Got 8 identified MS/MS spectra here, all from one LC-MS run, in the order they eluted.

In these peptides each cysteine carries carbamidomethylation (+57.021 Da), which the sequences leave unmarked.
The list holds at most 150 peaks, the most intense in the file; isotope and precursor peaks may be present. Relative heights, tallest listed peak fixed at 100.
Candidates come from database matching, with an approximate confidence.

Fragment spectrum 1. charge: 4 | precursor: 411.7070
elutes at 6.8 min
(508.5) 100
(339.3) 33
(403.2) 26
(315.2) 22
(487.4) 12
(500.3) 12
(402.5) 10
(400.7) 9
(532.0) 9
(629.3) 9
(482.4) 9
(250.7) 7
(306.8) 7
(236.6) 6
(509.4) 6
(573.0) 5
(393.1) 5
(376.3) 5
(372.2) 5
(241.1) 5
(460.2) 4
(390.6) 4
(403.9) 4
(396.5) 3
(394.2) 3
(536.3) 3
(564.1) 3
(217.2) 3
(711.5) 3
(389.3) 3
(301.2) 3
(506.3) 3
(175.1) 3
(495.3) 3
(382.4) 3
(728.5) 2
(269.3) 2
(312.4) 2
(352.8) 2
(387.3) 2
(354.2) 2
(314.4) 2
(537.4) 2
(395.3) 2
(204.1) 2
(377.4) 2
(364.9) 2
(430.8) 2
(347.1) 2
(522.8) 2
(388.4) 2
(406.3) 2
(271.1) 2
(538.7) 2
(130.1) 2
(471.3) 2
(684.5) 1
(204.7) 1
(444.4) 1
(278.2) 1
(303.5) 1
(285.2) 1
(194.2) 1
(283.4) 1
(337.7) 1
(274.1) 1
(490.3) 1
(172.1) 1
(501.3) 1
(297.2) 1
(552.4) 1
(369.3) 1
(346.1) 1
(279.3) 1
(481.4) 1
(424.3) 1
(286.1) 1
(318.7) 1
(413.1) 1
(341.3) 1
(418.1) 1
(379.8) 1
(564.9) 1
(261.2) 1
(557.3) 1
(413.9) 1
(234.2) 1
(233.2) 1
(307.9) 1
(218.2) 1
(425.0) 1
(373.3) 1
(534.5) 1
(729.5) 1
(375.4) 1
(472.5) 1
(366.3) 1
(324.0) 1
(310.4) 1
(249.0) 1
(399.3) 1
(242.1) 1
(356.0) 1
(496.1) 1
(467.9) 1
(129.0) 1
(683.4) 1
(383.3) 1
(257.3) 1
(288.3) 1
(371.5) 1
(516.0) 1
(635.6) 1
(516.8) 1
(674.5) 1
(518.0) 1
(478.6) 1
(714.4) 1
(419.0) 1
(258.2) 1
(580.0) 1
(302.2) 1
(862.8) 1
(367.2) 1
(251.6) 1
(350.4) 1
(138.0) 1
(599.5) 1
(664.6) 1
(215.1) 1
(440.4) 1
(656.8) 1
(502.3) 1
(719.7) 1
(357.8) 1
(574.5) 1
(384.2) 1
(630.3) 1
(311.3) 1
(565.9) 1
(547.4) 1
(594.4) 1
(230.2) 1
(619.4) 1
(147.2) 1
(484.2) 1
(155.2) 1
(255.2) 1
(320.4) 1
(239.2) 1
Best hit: HYAQEPAYHPFRK, probability 0.90; or TDPGEECLLSAVAGPK, probability 0.05
PTMs: none | Order taken from the database: H1-Y2, P6-K13
Interpreted peaks, assuming the first:
| m/z | ion |
|---|---|
| 250.7 | b4 2+ |
| 301.2 | b2 |
| 315.2 | b5 2+ |
| 339.3 | y8 3+ |
| 354.2 | b3-H2O |
| 372.2 | b3 |
| 373.3 | b3 13C |
| 482.4 | b4-H2O |
| 500.3 | b4 |
| 501.3 | b4 13C |
| 508.5 | y8 2+ |
| 573.0 | y9 2+ |
| 629.3 | b5 |
| 630.3 | b5 13C |

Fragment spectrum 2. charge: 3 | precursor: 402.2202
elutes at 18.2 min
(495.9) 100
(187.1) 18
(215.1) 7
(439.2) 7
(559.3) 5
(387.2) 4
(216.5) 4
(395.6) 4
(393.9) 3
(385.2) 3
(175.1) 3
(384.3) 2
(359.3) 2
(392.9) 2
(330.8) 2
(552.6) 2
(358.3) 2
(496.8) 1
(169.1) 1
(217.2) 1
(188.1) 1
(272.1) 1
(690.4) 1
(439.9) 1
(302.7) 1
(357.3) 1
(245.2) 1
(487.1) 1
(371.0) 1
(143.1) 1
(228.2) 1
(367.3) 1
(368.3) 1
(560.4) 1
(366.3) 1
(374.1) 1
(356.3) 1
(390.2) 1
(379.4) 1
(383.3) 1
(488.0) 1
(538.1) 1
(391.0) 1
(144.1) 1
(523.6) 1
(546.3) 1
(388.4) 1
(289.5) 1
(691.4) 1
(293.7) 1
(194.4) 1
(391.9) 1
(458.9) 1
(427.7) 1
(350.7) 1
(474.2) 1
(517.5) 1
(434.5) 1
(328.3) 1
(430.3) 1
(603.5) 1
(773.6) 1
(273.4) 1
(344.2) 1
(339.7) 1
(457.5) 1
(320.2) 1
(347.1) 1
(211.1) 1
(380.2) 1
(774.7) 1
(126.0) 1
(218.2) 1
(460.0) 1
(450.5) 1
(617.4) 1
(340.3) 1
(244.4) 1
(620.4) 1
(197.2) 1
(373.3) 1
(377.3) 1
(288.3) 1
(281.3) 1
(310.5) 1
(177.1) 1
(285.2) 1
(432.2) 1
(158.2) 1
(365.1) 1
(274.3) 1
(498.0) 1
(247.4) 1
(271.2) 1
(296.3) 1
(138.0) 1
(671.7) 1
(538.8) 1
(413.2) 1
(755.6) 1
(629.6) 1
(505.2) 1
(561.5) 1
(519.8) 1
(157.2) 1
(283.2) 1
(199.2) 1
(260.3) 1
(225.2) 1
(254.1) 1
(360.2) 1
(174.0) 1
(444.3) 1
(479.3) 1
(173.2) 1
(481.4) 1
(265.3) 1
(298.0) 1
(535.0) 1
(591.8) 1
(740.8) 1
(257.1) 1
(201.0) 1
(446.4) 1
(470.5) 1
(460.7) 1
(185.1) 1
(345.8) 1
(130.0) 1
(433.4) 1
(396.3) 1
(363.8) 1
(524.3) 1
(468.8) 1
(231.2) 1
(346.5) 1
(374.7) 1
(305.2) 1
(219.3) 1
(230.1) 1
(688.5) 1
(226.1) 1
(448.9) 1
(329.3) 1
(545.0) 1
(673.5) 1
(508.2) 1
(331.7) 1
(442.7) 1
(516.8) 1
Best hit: TLLCLGDTRR, probability 0.99
PTMs: only the fixed ones | Taxon: Trypanosoma brucei | Order taken from the database: L5-D7, T8-R9
Interpreted peaks:
| m/z | ion |
|---|---|
| 175.1 | y1 |
| 187.1 | a2 |
| 215.1 | b2 |
| 216.5 | y3 2+ |
| 359.3 | y6 2+ |
| 387.2 | b7 2+ |
| 439.2 | y7 2+ |
| 495.9 | y8 2+ |
| 552.6 | y9 2+ |

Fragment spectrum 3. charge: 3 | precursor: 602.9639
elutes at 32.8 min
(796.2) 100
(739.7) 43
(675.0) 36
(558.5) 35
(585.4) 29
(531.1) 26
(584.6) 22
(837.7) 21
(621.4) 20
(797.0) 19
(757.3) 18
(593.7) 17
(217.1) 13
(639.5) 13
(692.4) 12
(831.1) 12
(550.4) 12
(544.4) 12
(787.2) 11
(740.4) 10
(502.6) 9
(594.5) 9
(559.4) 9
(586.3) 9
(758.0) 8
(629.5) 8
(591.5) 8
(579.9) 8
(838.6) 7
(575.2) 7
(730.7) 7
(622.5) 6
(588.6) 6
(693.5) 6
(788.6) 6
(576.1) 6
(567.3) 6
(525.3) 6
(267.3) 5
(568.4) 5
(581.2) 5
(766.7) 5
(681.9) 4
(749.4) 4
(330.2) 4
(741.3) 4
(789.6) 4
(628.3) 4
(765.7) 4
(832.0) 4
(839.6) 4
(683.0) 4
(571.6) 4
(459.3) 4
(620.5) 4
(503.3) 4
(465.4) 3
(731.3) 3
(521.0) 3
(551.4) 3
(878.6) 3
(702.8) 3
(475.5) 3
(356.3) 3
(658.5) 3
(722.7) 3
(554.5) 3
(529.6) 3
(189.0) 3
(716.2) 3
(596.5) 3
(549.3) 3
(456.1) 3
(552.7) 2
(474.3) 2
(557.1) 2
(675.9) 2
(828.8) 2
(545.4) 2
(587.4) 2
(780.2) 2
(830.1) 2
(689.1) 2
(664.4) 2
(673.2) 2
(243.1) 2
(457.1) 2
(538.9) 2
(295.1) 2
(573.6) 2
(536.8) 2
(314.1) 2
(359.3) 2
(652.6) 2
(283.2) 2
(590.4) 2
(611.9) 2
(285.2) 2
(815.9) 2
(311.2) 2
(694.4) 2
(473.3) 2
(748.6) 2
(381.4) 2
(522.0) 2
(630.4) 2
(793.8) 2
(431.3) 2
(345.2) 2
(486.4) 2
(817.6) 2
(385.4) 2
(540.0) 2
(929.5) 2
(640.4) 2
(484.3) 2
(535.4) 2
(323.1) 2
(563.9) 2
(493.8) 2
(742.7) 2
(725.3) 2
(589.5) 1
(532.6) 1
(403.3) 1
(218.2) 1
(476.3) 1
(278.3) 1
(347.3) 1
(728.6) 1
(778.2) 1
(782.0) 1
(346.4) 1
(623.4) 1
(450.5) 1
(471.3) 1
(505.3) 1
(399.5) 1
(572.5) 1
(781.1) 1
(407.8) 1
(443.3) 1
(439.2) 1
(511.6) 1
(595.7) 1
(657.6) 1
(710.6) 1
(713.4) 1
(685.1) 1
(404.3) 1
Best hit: SELEAQRDWAAFQQK, probability 0.99
PTMs: none | Taxon: Trypanosoma brucei | Order taken from the database: S1-E2, R7-D8, F12-Q14
Interpreted peaks:
| m/z | ion |
|---|---|
| 217.1 | b2 |
| 330.2 | b3 |
| 459.3 | b4 |
| 531.1 | y13 3+ |
| 550.4 | y4 |
| 551.4 | y4 13C |
| 558.5 | b9 2+ |
| 593.7 | b10 2+ |
| 621.4 | y5 |
| 622.5 | y5 13C |
| 639.5 | y10 2+ |
| 658.5 | b6 |
| 675.0 | y11 2+ |
| 692.4 | y6 |
| 693.5 | y6 13C |
| 739.7 | y12 2+ |
| 796.2 | y13 2+ |
| 831.1 | b14 2+ |
| 878.6 | y7 |

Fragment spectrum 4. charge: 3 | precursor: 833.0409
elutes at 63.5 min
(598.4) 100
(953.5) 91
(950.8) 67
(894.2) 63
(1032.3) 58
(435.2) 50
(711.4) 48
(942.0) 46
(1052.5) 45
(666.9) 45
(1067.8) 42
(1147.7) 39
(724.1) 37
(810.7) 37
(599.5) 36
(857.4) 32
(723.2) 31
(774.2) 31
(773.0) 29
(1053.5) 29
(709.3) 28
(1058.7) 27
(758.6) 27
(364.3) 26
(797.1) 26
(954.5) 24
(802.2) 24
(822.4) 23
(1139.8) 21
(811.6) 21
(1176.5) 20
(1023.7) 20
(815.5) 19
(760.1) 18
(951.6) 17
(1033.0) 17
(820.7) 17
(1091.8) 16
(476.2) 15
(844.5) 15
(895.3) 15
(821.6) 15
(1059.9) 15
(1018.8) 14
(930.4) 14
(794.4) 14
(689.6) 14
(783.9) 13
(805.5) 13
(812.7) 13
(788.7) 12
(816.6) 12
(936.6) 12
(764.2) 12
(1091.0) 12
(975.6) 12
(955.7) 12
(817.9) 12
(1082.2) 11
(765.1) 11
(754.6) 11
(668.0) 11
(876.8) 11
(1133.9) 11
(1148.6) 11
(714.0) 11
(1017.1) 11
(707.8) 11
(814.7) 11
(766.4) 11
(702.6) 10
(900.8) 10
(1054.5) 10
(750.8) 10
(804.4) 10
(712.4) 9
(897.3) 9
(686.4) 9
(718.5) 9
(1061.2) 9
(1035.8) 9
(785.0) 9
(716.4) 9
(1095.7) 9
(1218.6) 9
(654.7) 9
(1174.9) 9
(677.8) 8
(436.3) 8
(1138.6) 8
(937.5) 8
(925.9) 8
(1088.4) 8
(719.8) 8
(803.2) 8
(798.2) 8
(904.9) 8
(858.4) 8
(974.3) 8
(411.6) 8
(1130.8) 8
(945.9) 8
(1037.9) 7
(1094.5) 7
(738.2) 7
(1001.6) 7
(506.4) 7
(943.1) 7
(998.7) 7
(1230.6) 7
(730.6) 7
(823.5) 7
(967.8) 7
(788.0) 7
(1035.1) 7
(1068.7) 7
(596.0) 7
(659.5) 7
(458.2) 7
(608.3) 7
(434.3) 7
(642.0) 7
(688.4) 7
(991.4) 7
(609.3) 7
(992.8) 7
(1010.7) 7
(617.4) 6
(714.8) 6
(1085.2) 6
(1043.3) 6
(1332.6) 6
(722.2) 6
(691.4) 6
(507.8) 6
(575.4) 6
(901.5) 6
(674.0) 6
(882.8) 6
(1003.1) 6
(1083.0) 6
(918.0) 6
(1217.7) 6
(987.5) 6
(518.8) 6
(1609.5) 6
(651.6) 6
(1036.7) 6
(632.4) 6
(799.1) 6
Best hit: YHNDDIVCAEDIVNQIYACGK, probability 0.99
PTMs: only the fixed ones | Order taken from the database: Y1-V7, C8-D11, N14-Q15, G20-K21
Interpreted peaks:
| m/z | ion |
|---|---|
| 364.3 | y3 |
| 435.2 | y4 |
| 436.3 | y4 13C |
| 598.4 | y5 |
| 599.5 | y5 13C |
| 666.9 | b11 2+ |
| 711.4 | y6 |
| 712.4 | y6 13C |
| 723.2 | b12 2+ |
| 773.0 | b13 2+ |
| 857.4 | b7 |
| 858.4 | b7 13C |
| 894.2 | b15 2+ |
| 950.8 | b16 2+ |
| 953.5 | y8 |
| 954.5 | y8 13C |
| 1032.3 | b17 2+ |
| 1052.5 | y9 |
| 1053.5 | y9 13C |
| 1067.8 | b18 2+ |
| 1138.6 | b19-H2O 2+ |
| 1147.7 | b19 2+ |
| 1332.6 | b11 |

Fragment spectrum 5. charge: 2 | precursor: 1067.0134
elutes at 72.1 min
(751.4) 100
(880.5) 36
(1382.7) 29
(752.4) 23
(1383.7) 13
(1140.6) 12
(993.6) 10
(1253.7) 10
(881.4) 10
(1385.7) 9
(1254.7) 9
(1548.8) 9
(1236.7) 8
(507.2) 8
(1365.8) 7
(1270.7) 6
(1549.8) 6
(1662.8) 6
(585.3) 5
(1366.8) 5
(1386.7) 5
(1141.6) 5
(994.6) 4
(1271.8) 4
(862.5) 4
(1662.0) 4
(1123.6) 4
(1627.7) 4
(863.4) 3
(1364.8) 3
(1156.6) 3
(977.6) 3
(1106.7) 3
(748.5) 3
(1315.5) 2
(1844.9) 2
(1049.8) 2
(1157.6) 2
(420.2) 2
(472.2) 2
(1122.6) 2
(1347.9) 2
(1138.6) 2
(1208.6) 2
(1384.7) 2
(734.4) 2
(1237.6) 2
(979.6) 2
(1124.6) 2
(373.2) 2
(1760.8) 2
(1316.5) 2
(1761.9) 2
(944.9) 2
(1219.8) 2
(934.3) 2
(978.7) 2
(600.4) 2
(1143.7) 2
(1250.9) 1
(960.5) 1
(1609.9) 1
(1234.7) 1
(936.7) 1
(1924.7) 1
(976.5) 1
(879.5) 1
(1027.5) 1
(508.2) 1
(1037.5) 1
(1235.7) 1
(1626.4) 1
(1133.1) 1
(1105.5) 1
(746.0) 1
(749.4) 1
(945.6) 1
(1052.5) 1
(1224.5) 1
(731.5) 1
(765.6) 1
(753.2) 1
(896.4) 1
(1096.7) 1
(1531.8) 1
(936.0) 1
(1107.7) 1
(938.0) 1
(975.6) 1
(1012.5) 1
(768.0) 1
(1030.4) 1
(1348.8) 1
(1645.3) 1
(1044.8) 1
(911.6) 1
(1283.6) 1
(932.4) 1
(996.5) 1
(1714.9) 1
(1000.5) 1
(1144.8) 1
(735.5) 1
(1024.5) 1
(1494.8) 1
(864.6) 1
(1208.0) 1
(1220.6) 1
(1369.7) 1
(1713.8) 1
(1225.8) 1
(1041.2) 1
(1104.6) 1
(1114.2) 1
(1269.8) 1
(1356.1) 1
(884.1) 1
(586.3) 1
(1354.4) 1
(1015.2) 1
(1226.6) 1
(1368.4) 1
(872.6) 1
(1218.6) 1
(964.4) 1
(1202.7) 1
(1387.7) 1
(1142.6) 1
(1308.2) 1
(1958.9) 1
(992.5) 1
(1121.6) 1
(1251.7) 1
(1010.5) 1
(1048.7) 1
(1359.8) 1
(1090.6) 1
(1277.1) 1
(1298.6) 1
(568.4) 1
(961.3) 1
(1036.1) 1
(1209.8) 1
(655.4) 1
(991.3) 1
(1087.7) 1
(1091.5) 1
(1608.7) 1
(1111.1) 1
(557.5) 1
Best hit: LMQVLYDNYLEPFSMNR, probability 0.99
PTMs: none | Taxon: Trypanosoma brucei | Order taken from the database: L1-V4, P12-F13, N16-R17
Interpreted peaks:
| m/z | ion |
|---|---|
| 420.2 | y3 |
| 472.2 | b4 |
| 507.2 | y4 |
| 508.2 | y4 13C |
| 585.3 | b5 |
| 586.3 | b5 13C |
| 748.5 | b6 |
| 749.4 | b6 13C |
| 751.4 | y6 |
| 752.4 | y6 13C |
| 862.5 | y7-H2O |
| 880.5 | y7 |
| 881.4 | y7 13C |
| 977.6 | b8 |
| 978.7 | b8 13C |
| 993.6 | y8 |
| 994.6 | y8 13C |
| 1122.6 | b9-H2O |
| 1123.6 | b9-NH3 |
| 1124.6 | b9-NH3 13C |
| 1138.6 | y9-H2O |
| 1140.6 | b9 |
| 1141.6 | b9 13C |
| 1156.6 | y9 |
| 1157.6 | y9 13C |
| 1236.7 | b10-NH3 |
| 1237.6 | b10-NH3 13C |
| 1253.7 | b10 |
| 1254.7 | b10 13C |
| 1270.7 | y10 |
| 1271.8 | y10 13C |
| 1364.8 | b11-H2O |
| 1365.8 | b11-NH3 |
| 1366.8 | b11-NH3 13C |
| 1382.7 | b11 |
| 1383.7 | b11 13C |
| 1385.7 | y11 |
| 1386.7 | y11 13C |
| 1548.8 | y12 |
| 1549.8 | y12 13C |
| 1844.9 | b15 |

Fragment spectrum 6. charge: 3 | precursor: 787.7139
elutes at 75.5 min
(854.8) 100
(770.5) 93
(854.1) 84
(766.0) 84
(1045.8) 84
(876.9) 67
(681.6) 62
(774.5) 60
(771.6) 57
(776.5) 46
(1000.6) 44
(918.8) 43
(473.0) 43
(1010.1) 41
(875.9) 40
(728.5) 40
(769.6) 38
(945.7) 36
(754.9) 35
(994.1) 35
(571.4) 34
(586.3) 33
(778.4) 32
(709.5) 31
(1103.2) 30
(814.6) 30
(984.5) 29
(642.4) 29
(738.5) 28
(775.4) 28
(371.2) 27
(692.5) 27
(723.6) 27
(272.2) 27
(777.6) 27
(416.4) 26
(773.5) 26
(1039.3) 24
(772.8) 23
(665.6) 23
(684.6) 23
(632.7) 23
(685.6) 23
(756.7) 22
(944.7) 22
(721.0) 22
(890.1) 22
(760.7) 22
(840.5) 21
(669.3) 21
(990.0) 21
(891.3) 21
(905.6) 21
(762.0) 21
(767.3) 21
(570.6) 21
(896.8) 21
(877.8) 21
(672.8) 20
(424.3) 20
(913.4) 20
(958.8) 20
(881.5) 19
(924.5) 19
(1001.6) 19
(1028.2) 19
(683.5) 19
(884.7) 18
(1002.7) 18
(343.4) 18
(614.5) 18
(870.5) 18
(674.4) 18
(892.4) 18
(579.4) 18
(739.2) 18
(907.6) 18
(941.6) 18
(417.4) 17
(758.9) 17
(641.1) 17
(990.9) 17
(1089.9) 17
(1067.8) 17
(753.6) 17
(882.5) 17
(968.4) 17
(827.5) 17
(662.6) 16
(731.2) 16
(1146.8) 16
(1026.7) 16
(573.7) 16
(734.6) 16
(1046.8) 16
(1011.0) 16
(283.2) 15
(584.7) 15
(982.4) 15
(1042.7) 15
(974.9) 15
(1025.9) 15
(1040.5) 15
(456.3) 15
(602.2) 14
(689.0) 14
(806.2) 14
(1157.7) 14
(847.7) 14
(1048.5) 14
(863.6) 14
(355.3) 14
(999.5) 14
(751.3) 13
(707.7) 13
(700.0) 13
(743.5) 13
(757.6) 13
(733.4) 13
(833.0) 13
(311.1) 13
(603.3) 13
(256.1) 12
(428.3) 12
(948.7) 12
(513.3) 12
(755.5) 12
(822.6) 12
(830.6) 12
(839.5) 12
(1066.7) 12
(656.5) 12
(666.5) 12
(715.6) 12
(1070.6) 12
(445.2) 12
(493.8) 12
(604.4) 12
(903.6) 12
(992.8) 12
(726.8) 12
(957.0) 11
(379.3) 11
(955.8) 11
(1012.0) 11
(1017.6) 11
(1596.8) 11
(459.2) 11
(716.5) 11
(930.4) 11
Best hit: YFITSAMWSQDSPYLDLAPR, probability 0.99
PTMs: none | Taxon: Trypanosoma brucei | Order taken from the database: Y1-F2, I3-T4, S5-M7, S9-S12, P13-Y14, P19-R20
Interpreted peaks:
| m/z | ion |
|---|---|
| 272.2 | y2 |
| 283.2 | a2 |
| 311.1 | b2 |
| 424.3 | b3 or y7 2+ |
| 456.3 | y4 |
| 473.0 | y8 2+ |
| 571.4 | y5 |
| 681.6 | y12 2+ |
| 684.6 | y6 |
| 709.5 | b12 2+ |
| 774.5 | y13 2+ |
| 839.5 | b14 2+ |
| 918.8 | y16 2+ |
| 944.7 | y8 or b16-H2O 2+ |
| 1000.6 | b8 |
| 1001.6 | b8 13C |
| 1010.1 | b17 2+ |
| 1025.9 | y18 2+ |
| 1045.8 | b18 2+ |

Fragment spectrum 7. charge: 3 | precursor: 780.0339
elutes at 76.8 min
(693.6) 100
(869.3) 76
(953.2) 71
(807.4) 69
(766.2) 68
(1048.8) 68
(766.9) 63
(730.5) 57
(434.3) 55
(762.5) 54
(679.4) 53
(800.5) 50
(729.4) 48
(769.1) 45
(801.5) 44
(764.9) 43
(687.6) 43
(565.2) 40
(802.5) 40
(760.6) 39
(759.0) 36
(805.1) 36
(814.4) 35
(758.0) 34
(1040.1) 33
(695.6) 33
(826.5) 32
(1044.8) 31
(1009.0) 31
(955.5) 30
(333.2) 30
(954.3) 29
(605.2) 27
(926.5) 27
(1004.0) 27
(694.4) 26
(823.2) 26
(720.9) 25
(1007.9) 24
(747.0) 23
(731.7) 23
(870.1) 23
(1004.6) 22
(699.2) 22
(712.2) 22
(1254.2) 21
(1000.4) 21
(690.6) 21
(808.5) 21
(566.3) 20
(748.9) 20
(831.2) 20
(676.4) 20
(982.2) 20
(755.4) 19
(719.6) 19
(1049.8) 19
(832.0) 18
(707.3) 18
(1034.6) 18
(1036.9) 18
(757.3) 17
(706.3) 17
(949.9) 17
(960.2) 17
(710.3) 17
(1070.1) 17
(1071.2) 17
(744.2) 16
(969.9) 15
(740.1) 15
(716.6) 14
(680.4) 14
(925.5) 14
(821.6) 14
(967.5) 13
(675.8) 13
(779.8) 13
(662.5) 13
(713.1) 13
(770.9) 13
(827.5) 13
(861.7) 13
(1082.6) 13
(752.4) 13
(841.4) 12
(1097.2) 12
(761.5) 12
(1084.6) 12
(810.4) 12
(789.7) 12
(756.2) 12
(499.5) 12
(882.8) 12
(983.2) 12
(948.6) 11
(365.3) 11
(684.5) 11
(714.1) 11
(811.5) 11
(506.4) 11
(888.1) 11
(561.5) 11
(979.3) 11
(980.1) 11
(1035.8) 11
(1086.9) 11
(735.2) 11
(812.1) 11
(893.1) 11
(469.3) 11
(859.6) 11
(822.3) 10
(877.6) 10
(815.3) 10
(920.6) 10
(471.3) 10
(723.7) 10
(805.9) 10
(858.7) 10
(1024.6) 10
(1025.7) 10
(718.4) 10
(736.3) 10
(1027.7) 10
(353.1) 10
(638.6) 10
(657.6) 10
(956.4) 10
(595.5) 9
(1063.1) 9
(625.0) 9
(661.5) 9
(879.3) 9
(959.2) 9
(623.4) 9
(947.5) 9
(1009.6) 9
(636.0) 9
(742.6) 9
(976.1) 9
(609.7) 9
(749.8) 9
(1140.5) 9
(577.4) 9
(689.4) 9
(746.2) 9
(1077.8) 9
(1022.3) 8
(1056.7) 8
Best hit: ELPPWAIFNGEEEFNMTTGR, probability 0.99
PTMs: none | Taxon: Trypanosoma brucei | Order taken from the database: E1-L2, P3-W5, F8-N9, G10-E11, T18-G19
Interpreted peaks:
| m/z | ion |
|---|---|
| 333.2 | y3 |
| 434.3 | y4 |
| 565.2 | y5 |
| 623.4 | b5 |
| 636.0 | y11 2+ |
| 679.4 | y6 |
| 680.4 | y6 13C |
| 766.2 | y13 2+ |
| 807.4 | b7 |
| 808.5 | b7 13C |
| 823.2 | y14 2+ |
| 826.5 | y7 |
| 827.5 | y7 13C |
| 953.2 | b16 2+ |
| 955.5 | y8 |
| 956.4 | y8 13C |
| 1048.8 | y18 2+ |
| 1082.6 | b19 2+ |
| 1084.6 | y9 |

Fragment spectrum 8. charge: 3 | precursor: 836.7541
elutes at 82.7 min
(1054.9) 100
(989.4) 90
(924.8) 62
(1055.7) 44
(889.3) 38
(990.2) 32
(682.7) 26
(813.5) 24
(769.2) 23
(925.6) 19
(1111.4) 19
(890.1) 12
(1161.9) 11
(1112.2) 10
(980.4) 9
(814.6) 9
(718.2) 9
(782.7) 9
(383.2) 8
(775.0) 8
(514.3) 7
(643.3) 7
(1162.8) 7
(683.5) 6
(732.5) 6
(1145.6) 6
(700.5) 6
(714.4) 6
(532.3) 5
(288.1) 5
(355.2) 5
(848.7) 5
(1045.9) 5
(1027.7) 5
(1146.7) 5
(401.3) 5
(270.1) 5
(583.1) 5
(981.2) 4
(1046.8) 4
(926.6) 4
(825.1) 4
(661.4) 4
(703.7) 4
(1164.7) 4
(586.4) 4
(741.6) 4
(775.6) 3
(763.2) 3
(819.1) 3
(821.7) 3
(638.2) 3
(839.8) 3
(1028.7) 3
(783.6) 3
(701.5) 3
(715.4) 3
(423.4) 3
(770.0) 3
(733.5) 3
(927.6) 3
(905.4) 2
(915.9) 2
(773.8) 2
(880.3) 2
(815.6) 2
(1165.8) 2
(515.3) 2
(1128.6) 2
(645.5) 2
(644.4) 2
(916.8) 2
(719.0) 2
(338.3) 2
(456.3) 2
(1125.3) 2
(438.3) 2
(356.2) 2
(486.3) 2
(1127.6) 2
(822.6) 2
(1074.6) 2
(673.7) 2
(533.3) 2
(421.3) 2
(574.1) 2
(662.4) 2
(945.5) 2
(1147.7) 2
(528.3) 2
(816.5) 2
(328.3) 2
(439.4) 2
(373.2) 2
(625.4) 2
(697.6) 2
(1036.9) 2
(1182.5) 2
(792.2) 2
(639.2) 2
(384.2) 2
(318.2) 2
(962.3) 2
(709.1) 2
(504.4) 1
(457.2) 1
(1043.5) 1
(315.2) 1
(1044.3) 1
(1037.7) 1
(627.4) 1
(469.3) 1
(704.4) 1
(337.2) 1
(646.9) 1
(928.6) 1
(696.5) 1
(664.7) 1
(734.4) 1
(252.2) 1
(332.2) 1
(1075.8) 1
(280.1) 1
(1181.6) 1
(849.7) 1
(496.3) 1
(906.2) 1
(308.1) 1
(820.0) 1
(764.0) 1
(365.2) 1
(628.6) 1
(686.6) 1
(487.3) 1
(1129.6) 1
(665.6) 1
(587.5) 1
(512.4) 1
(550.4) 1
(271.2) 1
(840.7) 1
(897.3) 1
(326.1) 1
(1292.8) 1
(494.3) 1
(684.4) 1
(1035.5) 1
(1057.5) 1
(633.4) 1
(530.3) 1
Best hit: GETLMEAVNEAAQHTLLNYYLK, probability 0.99
PTMs: none | Taxon: Trypanosoma brucei | Order taken from the database: G1-E2, V8-E10, A12-Q13, T15-L16, Y20-K22
Interpreted peaks:
| m/z | ion |
|---|---|
| 270.1 | b3-H2O |
| 288.1 | b3 |
| 383.2 | b4-H2O |
| 384.2 | b4-H2O 13C |
| 401.3 | b4 |
| 423.4 | y3 |
| 532.3 | b5 |
| 533.3 | b5 13C |
| 586.4 | y4 |
| 587.5 | y4 13C |
| 643.3 | b6-H2O |
| 644.4 | b6-H2O 13C |
| 661.4 | b6 |
| 662.4 | b6 13C |
| 682.7 | y11 2+ |
| 700.5 | y5 |
| 701.5 | y5 13C |
| 714.4 | b7-H2O |
| 715.4 | b7-H2O 13C |
| 718.2 | y12 2+ |
| 769.2 | y20-H2O 3+ or y20-NH3 3+ |
| 782.7 | y13 2+ or b15-H2O 2+ |
| 813.5 | y6 |
| 814.6 | y6 13C |
| 889.3 | y15 2+ |
| 924.8 | y16 2+ |
| 980.4 | y17-H2O 2+ or y17-NH3 2+ |
| 989.4 | y17 2+ |
| 1027.7 | y8 |
| 1028.7 | y8 13C |
| 1054.9 | y18 2+ |
| 1111.4 | y19 2+ |
| 1145.6 | b11 |
| 1161.9 | y20 2+ |
| 1164.7 | y9 |
| 1165.8 | y9 13C |

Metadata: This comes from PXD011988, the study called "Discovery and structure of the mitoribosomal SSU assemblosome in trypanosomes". The biological source of the sample is Trypanosoma brucei brucei TREU927. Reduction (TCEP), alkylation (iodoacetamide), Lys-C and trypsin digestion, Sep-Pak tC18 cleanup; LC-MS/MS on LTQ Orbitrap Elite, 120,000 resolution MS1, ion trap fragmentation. The sample: strain: TREU927; material: affinity-purified mitoribosomal small subunit assembly intermediate. Digest: trypsin. What were the spectra measured on? LTQ Orbitrap Elite. Fragment tolerance: 0.5 m/z.